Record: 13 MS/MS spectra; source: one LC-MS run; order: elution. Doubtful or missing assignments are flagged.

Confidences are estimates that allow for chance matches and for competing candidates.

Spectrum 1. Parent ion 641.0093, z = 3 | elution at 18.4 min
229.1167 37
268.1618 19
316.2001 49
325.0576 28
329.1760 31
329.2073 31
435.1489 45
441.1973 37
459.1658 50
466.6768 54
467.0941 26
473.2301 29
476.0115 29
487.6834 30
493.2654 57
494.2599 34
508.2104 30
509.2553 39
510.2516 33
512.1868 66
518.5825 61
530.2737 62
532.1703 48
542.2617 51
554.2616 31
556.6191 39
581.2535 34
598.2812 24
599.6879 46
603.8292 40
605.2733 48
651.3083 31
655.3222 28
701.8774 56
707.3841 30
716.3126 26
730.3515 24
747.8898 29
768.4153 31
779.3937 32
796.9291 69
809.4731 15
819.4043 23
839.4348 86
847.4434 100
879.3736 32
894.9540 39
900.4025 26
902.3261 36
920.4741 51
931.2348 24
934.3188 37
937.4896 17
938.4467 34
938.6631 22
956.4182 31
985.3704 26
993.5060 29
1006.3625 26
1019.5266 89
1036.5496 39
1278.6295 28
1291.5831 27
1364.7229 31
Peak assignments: 937.4896 y8, 1036.5496 y9, 603.8292 y11++, 1364.7229 y13, 796.9291 y15++, 847.4434 y16++, 329.1760 b3, 1019.5266 y9-NH3
Candidates, best first: {"VQTVEGTAVVQDHKNPAK": 0.90}
From protein: Apolipoprotein D (LOC115195459, A0A674D3Y2)
Measured neutral mass: 1920.006 Da

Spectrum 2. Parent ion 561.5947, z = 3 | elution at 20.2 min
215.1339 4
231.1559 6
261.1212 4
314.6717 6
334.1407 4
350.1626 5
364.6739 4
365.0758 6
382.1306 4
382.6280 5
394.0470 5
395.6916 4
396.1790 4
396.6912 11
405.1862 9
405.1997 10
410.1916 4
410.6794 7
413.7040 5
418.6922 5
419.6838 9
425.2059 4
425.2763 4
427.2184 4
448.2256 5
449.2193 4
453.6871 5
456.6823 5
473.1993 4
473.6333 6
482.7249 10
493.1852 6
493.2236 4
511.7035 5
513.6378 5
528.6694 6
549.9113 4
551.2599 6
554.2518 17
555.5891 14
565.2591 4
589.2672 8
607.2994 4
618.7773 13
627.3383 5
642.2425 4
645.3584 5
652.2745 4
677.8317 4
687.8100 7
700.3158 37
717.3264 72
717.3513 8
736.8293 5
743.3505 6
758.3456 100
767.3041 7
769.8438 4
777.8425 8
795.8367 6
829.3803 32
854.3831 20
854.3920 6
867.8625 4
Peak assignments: 425.2059 y3, 554.2518 y4, 758.3456 y6, 829.3803 y7, 777.8425 y13++, 448.2256 b3, 717.3264 b6, 854.3920 b7, 565.2591 b10++, 687.8100 y12-NH3++, 350.1626 b6-H2O++, 418.6922 b7-H2O++, 482.7249 b9-H2O++, 555.5891 precursor-H2O+++
Candidates, best first: {"QYRPGDHAGFEYSR": 0.99}
Measured neutral mass: 1681.762 Da

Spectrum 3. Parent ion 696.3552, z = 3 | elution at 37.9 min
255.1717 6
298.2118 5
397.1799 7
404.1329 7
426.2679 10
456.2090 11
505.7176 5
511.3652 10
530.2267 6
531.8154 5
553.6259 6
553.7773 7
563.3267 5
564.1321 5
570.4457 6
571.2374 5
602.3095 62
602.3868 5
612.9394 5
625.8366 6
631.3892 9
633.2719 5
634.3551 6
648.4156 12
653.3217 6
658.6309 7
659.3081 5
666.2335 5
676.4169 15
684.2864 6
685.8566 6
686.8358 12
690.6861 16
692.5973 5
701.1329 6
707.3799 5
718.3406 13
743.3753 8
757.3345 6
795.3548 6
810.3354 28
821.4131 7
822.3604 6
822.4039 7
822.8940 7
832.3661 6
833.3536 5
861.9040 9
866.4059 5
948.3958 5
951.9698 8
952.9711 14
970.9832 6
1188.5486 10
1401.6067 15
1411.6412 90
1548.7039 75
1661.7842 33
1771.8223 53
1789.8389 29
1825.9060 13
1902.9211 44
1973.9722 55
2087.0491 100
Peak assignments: 602.3095 y6, 832.3661 y8, 1411.6412 y13, 1548.7039 y14, 1661.7842 y15, 1789.8389 y16, 1902.9211 y17, 951.9698 y17++, 1973.9722 y18, 298.2118 b3, 426.2679 b4, 676.4169 b6, 685.8566 b12++, 743.3753 b13++, 1825.9060 b17, 970.9832 b18++, 456.2090 y9-H2O++, 822.4039 y15-H2O++, 822.8940 y15-NH3++, 1771.8223 y16-H2O, 648.4156 a6, 690.6861 precursor-NH3+++, 2087.0491 precursor
Candidates, best first: {"LALQLHPDRNPDDPTAADK": 0.99}
Measured neutral mass: 2086.044 Da

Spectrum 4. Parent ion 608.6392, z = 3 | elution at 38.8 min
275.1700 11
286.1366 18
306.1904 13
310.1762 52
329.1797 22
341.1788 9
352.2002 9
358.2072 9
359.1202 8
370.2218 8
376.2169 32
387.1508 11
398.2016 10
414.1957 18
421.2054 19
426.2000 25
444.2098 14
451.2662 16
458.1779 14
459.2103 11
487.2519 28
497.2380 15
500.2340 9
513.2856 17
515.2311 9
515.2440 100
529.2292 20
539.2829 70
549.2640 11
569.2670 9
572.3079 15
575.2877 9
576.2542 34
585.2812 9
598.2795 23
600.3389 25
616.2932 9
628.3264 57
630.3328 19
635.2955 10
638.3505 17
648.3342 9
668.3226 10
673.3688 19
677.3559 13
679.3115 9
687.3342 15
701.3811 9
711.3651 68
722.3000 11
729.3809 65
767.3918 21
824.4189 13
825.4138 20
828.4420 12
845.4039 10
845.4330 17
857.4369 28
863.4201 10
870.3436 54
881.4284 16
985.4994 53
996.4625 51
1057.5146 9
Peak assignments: 275.1700 y3, 376.2169 y4, 539.2829 y5, 638.3505 y6, 767.3918 y7, 824.4189 y8, 881.4284 y9, 996.4625 y10, 329.1797 b3, 444.2098 b4, 515.2440 b5, 628.3264 b6, 729.3809 b7, 828.4420 b8, 1057.5146 b11, 358.2072 y4-H2O, 863.4201 y9-H2O, 426.2000 b4-H2O, 497.2380 b5-H2O, 711.3651 b7-H2O, 487.2519 a5, 701.3811 a7, 286.1366 internal-GEV, 359.1202 internal-DGGE, 387.1508 internal-EADA
Candidates, best first: {"KEADAITVDGGEVYTAGK": 0.99}
Measured neutral mass: 1822.896 Da
Likely also present: AC(cam)GAGLDYVYK (2+, m/z 608.79): 310.1762 y2, 572.3079 y4, 687.3342 y5, 857.4369 y7, 985.4994 y9

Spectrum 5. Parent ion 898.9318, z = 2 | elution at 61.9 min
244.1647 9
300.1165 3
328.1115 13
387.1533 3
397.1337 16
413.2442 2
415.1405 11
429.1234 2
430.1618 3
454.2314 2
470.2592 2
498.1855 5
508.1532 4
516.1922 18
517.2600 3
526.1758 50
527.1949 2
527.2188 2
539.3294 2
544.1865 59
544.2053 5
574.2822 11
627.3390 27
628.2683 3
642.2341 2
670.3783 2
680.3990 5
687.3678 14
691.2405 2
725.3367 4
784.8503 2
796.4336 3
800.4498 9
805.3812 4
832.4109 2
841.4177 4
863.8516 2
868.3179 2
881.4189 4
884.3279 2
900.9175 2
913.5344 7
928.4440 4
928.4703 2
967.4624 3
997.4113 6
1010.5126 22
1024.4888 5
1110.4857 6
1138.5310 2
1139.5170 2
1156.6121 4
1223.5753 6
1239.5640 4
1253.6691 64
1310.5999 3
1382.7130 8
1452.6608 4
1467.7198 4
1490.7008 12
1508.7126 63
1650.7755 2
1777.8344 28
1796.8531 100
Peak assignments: 244.1647 y2, 517.2600 y5, 574.2822 y6, 687.3678 y7, 800.4498 y8, 913.5344 y9, 1156.6121 y12, 1253.6691 y13, 627.3390 y13++, 1382.7130 y14, 841.4177 y17++, 328.1115 b3, 415.1405 b4, 544.1865 b5, 884.3279 b9, 997.4113 b10, 1110.4857 b11, 1223.5753 b12, 832.4109 y17-H2O++, 397.1337 b4-H2O, 526.1758 b5-H2O, 300.1165 a3, 387.1533 a4, 516.1922 a5, 1796.8531 precursor, 454.2314 internal-PGGEL
Candidates, best first: {"DPDSEPGGELLLGGTDPK": 0.99}
From protein: Cathepsin D (CTSD, A0A673W671)
Measured neutral mass: 1795.849 Da

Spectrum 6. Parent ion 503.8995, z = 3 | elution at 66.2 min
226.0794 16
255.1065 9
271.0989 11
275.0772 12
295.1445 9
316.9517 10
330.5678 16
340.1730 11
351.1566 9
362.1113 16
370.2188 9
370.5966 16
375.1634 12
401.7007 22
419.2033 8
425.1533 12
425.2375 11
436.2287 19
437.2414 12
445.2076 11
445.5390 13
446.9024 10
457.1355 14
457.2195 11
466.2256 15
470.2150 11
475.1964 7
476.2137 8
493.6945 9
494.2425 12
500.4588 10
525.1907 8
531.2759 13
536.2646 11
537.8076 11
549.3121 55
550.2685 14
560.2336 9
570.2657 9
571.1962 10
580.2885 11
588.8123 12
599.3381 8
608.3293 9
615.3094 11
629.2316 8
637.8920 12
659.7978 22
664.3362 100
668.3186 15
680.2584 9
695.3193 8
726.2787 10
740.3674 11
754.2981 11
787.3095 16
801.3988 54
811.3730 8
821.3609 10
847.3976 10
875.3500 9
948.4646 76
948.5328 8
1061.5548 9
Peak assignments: 436.2287 y3, 549.3121 y4, 664.3362 y5, 801.3988 y6, 948.4646 y7, 1061.5548 y8, 531.2759 y8++, 668.3186 y10++, 419.2033 y3-NH3, 466.2256 y7-NH3++, 659.7978 y10-NH3++, 362.1113 internal-SC(cam)N, 475.1964 internal-SC(cam)NL
Candidates, best first: {"SSC(cam)NLFHDLFNR": 0.99}
Measured neutral mass: 1508.677 Da

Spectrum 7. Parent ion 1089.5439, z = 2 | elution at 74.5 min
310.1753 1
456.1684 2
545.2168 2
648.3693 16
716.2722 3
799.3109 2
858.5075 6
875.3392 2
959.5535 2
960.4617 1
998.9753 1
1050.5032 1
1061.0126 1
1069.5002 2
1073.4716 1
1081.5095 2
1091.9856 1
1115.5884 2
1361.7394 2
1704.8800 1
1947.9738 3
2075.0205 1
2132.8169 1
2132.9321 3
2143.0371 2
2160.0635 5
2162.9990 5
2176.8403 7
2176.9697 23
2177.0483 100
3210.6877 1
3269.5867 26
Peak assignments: 310.1753 y2, 648.3693 y5, 858.5075 y7, 959.5535 y8, 1361.7394 y12, 1704.8800 y16, 1947.9738 y19, 545.2168 b6, 456.1684 b5-H2O, 799.3109 b9-H2O
Candidates, best first: {"ETGDAAGNTGPFTTPIPLQYK": 0.90}
From protein: Complement C1q-like protein 2 (LOC115171124, A0A673WHS9)
Measured neutral mass: 2177.073 Da

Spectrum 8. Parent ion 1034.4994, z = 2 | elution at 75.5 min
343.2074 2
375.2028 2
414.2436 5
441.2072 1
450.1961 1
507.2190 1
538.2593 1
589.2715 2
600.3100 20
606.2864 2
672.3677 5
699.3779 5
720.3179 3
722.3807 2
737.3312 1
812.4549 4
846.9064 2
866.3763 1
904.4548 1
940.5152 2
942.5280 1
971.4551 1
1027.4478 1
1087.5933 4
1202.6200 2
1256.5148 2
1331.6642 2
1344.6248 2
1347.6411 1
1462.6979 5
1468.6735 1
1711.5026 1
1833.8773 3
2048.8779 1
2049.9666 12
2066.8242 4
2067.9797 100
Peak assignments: 343.2074 y3, 414.2436 y4, 600.3100 y6, 699.3779 y7, 812.4549 y8, 940.5152 y9, 1087.5933 y10, 1202.6200 y11, 1331.6642 y12, 1462.6979 y13, 1833.8773 y17, 450.1961 b4, 507.2190 b5, 606.2864 b6, 737.3312 b7, 866.3763 b8, 1256.5148 b11, 1468.6735 b13, 589.2715 b6-NH3, 2067.9797 precursor
Candidates, best first: {"FSQSGVMEDFQLVGEAPAR": 0.99}
Measured neutral mass: 2066.984 Da

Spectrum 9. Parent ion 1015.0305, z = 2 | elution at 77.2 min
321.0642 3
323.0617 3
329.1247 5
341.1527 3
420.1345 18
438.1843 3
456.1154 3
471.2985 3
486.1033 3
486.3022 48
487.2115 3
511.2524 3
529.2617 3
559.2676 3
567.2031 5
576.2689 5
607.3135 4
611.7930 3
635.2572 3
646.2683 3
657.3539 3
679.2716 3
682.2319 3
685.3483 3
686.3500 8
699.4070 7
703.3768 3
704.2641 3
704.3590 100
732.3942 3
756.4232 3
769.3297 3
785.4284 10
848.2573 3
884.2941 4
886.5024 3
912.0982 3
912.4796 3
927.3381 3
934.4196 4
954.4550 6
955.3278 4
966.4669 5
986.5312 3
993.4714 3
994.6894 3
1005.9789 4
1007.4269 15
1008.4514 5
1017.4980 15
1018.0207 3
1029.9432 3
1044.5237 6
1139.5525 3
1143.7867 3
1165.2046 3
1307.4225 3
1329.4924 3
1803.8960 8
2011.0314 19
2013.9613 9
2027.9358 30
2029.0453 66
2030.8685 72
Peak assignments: 486.3022 y4, 699.4070 y6, 986.5312 y8, 685.3483 b6, 912.4796 b8, 657.3539 a6, 2029.0453 precursor
Candidates, best first: {"ILNENTVQMTWNVPLTR": 0.90}
Measured neutral mass: 2028.046 Da

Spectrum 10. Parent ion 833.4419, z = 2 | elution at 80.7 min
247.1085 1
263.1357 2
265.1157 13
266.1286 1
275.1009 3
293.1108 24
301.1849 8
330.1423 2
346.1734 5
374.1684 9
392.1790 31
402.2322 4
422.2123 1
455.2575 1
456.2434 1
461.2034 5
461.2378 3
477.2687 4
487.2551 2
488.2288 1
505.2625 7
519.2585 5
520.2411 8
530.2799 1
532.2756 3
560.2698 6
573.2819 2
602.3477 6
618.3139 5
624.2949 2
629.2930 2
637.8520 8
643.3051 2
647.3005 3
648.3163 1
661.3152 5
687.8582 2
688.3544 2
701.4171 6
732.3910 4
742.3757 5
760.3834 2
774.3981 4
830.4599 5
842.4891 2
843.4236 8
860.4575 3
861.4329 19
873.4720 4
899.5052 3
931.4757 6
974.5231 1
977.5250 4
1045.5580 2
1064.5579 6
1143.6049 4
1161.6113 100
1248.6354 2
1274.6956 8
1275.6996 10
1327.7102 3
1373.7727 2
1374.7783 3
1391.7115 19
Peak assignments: 301.1849 y3, 402.2322 y4, 602.3477 y6, 701.4171 y7, 830.4599 y8, 977.5250 y9, 1064.5579 y10, 1161.6113 y11, 1274.6956 y12, 637.8520 y12++, 1373.7727 y13, 293.1108 b2, 392.1790 b3, 505.2625 b4, 1143.6049 y11-H2O, 275.1009 b2-H2O, 374.1684 b3-H2O, 487.2551 b4-H2O, 265.1157 a2, 477.2687 a4, 263.1357 internal-YV, 461.2034 internal-PSFE, 560.2698 internal-PSFEV, 647.3005 internal-PSFEVS, 1275.6996 y12 M+1
Candidates, best first: {"EYVLPSFEVSLTPGK": 0.99}
Measured neutral mass: 1664.869 Da

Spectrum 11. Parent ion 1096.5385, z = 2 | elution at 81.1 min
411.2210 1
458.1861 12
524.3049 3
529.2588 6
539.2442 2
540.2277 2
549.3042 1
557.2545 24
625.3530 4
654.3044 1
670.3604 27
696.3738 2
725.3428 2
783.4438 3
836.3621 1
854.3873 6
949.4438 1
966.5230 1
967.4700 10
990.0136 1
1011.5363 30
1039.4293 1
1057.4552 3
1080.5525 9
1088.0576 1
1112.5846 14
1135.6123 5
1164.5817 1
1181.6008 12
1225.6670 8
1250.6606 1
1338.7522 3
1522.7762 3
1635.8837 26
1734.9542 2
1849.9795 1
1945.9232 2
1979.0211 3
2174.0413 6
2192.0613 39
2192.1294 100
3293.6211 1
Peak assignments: 549.3042 y5, 696.3738 y6, 1135.6123 y11, 1945.9232 y19, 1057.4552 b10, 2192.0613 precursor
Candidates, best first: {"VFSNTGSSYNPATGIFTAMVK": 0.60}
Measured neutral mass: 2191.062 Da
Likely also present: NVEDVPAEIITPMIPAQGAAR (2+, m/z 1096.57): 458.1861 b4, 557.2545 b5, 654.3044 b6, 670.3604 y7, 725.3428 b7, 783.4438 y8, 854.3873 b8, 967.4700 b9, 1011.5363 y10, 1080.5525 b10, 1112.5846 y11, 1181.6008 b11, 1225.6670 y12, 1338.7522 y13, 1522.7762 b14, 1635.8837 y16, 1734.9542 y17, 1849.9795 y18, 1979.0211 y19

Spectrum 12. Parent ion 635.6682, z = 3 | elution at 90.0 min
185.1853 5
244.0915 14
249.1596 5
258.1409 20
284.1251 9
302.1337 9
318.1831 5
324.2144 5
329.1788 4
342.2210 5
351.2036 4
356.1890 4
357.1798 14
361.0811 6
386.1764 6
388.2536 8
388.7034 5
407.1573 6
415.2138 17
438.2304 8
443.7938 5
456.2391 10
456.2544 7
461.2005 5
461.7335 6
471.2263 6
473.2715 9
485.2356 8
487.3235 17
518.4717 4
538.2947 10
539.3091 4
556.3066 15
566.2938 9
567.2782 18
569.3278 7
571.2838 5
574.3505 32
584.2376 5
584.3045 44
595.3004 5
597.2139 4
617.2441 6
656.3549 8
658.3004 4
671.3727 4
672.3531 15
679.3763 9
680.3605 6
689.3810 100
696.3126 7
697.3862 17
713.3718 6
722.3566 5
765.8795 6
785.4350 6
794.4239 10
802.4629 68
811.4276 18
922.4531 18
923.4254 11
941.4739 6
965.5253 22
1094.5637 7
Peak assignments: 388.2536 y3, 487.3235 y4, 574.3505 y5, 689.3810 y6, 802.4629 y7, 965.5253 y8, 1094.5637 y9, 456.2391 b4, 584.3045 b5, 697.3862 b6, 811.4276 b7, 258.1409 y2-NH3, 671.3727 y6-H2O, 672.3531 y6-NH3, 785.4350 y7-NH3, 438.2304 b4-H2O, 566.2938 b5-H2O, 567.2782 b5-NH3, 679.3763 b6-H2O, 680.3605 b6-NH3, 922.4531 b8-H2O, 556.3066 a5, 244.0915 internal-DQ, 284.1251 internal-DSV-H2O, 302.1337 internal-DSV, 356.1890 internal-QLN, 407.1573 internal-NEY, 415.2138 internal-LDSV, 485.2356 internal-QLNE
Candidates, best first: {"QVIDQLNEYLDSVIQK": 0.99}
Measured neutral mass: 1903.983 Da

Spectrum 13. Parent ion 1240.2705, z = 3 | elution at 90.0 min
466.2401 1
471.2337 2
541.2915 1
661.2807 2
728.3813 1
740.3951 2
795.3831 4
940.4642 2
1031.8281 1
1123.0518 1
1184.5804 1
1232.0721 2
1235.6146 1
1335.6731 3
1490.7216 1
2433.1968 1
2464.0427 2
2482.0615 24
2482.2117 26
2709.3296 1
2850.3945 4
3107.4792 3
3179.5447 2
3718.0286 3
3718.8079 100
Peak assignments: 728.3813 y6, 940.4642 y8, 1335.6731 y12, 1123.0518 y20++, 2850.3945 y25, 3107.4792 y27, 541.2915 b5, 740.3951 b7, 1232.0721 b22-H2O++, 3718.8079 precursor
Candidates, best first: {"AVQELAQEDFVMLNLIHETSDPNLAPDGHYVPR": 0.90}
Measured neutral mass: 3717.790 Da

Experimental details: Cleavage enzyme: trypsin. The spectra were recorded on timsTOF Pro.